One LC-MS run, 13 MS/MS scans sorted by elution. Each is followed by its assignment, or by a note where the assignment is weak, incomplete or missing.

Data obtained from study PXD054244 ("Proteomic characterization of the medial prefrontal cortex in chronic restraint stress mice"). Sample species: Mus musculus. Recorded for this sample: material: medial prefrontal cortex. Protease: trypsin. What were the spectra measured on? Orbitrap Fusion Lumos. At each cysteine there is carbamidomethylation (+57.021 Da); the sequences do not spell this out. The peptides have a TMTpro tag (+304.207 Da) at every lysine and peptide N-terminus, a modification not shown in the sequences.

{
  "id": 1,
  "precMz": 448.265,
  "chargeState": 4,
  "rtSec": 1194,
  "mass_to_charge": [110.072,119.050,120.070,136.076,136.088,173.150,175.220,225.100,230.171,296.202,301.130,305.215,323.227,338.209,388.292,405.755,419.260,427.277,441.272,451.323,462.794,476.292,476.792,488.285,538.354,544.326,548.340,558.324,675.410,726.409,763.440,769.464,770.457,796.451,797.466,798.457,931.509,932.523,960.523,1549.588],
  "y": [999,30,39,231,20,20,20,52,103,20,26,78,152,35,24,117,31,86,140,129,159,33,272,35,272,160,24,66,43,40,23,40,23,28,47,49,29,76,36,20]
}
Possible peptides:
* REQSPGRHSK (35%)
Fragment annotation:
110.072: H immonium
538.354: y2
451.323: y1
305.215: intact tag
558.324: b7^2
225.100: int. HS
675.410: y3
338.209: y3^2

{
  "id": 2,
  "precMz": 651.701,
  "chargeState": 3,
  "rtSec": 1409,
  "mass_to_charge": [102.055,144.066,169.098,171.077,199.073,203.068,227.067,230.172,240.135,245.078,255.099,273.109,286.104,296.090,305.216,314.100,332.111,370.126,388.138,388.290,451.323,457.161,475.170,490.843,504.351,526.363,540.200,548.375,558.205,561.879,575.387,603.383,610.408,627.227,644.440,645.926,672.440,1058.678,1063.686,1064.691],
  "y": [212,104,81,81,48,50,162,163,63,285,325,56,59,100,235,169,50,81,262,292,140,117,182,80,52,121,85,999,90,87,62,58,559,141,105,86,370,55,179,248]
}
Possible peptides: none found

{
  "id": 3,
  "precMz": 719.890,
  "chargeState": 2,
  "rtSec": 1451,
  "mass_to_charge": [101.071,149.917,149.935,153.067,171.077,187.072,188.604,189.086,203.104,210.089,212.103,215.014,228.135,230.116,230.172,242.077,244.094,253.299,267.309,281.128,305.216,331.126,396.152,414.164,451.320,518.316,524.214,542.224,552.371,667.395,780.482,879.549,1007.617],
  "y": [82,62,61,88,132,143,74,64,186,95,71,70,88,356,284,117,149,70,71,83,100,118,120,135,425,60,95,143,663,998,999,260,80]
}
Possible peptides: unidentified

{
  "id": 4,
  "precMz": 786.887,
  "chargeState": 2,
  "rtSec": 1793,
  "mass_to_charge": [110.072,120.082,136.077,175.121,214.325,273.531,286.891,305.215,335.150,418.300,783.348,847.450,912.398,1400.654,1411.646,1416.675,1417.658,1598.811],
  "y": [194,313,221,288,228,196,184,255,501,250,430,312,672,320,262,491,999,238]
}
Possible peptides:
* LQDEGVYECR (95%)
Formula: C60[13C]7H106N16[15N]2O23S
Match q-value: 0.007
Stretches of unproven order: Q2-D3, V6-E8
Fragment annotation:
912.398: y7
335.150: y2
783.348: y6
847.450: b5
175.121: y1
305.215: intact tag
418.300: b1
136.077: Y immonium

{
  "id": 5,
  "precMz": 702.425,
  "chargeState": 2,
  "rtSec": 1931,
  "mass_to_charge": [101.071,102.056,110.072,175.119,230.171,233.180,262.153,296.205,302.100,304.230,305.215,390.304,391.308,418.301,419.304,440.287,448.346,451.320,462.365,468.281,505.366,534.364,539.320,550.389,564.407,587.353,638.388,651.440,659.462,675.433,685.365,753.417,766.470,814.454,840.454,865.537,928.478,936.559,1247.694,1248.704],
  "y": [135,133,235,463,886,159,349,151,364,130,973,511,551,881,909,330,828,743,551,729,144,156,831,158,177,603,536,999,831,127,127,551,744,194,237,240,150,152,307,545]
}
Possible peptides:
* YLGDSIK (75%)
Fragment annotation:
651.440: y3
305.215: intact tag
766.470: y4
451.320: y1
468.281: b1
753.417: b4
638.388: b3
440.287: a1
840.454: b5
564.407: y2
936.559: y6

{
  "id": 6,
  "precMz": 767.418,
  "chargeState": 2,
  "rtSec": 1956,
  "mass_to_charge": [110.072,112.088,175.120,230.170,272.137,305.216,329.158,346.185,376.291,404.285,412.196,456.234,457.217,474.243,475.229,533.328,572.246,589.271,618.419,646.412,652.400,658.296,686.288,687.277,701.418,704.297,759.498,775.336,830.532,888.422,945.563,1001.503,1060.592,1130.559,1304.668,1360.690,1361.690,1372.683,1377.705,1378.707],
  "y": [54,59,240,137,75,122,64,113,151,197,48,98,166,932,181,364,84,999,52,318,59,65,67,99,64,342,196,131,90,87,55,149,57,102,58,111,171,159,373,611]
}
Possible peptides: no reliable match

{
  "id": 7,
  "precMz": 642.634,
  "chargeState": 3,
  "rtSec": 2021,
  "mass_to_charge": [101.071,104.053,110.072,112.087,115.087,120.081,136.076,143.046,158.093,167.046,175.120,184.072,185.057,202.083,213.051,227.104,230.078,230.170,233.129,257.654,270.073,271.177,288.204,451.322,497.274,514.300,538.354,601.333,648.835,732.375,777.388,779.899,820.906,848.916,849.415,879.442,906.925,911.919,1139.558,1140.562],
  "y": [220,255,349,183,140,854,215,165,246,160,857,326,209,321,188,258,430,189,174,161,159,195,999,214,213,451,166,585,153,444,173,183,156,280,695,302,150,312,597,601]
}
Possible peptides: unassigned

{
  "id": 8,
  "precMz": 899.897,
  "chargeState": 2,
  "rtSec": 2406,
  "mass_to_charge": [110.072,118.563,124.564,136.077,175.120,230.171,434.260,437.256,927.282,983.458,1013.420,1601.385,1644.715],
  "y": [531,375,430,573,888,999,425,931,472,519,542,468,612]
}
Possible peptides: no reliable match

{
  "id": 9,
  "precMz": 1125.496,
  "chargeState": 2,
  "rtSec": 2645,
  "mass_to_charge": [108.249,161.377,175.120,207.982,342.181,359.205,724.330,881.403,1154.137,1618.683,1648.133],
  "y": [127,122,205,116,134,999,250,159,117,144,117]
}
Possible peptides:
* MSDQDLWCADSYDPSR (90%)
Formula: C88[13C]7H141N23[15N]2O34S2
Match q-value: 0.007
Stretches of unproven order: M1-D5, L6-D10, S11-D13, P14-S15
Fragment annotation:
359.205: y3
724.330: y6
175.120: y1
881.403: b5
342.181: y3-NH3

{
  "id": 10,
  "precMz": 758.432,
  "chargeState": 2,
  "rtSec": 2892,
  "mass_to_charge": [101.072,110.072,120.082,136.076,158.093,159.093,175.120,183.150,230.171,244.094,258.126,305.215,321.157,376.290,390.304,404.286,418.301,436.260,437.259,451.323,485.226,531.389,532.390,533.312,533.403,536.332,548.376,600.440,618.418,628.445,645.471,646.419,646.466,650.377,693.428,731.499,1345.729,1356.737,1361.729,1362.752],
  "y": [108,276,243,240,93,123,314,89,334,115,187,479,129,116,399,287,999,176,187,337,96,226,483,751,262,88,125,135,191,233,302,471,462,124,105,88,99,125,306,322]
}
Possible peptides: no peptide assigned

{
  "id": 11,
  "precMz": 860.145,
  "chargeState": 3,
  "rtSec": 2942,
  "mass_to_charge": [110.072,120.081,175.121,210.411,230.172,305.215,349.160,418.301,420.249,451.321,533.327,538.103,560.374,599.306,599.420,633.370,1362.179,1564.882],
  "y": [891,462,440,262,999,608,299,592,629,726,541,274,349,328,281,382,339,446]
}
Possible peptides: unassigned

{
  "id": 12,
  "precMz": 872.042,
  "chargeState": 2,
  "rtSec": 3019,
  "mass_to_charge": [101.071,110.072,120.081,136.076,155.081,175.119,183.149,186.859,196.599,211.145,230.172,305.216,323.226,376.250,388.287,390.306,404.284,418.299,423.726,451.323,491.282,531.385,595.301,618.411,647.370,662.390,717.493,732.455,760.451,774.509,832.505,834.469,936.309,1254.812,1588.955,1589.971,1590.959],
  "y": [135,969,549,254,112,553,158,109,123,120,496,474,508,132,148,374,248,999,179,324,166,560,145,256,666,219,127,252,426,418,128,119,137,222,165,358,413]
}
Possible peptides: unknown

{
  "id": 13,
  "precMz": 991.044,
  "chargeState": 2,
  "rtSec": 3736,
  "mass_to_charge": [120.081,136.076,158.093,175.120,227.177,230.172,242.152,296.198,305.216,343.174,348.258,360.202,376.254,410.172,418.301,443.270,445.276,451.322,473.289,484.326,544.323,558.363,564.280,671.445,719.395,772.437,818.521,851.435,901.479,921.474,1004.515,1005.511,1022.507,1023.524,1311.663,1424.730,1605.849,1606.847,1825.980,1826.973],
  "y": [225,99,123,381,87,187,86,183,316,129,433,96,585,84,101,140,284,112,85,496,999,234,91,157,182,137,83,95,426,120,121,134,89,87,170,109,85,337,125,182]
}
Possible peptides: no peptide assigned